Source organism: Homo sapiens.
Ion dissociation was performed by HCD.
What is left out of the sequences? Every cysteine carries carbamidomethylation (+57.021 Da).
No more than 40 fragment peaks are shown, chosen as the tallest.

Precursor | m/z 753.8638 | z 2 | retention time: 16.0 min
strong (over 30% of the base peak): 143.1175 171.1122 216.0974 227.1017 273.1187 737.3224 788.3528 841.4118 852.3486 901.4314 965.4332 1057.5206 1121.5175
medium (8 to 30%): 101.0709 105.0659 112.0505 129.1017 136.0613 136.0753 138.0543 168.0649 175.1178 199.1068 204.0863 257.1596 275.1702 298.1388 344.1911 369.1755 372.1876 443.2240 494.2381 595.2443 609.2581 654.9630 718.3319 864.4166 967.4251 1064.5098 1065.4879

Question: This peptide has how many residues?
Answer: It has 14 residues.

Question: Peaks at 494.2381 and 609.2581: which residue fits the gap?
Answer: For a gap of 115.0200, the match is aspartate (D), with residue mass 115.0269.

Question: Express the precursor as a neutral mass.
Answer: 1505.713 Da, calculated as (m/z − 1.00728) × 2.

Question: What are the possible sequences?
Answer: AVSQGVIDQDM(ox)ATR (confidence 99%)

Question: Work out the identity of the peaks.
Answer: 101.0709 (imm(Q)) | 143.1175 (a2) | 171.1122 (b2) | 175.1178 (y1) | 216.0974 (int SQ) | 273.1187 (int SQG) | 369.1755 (b4-NH3) | 372.1876 (int VSQG) | 443.2240 (b5) | 494.2381 (y4) | 609.2581 (y5) | 737.3224 (y6) | 788.3528 (y7-CH4SO) | 852.3486 (y7) | 901.4314 (y8-CH4SO) | 965.4332 (y8) | 1057.5206 (y10-CH4SO) | 1064.5098 (y9) | 1121.5175 (y10)

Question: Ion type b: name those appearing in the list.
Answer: b2 and b5.

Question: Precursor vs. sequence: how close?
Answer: The deviation from the calculated m/z of 753.8645 is -0.9 ppm.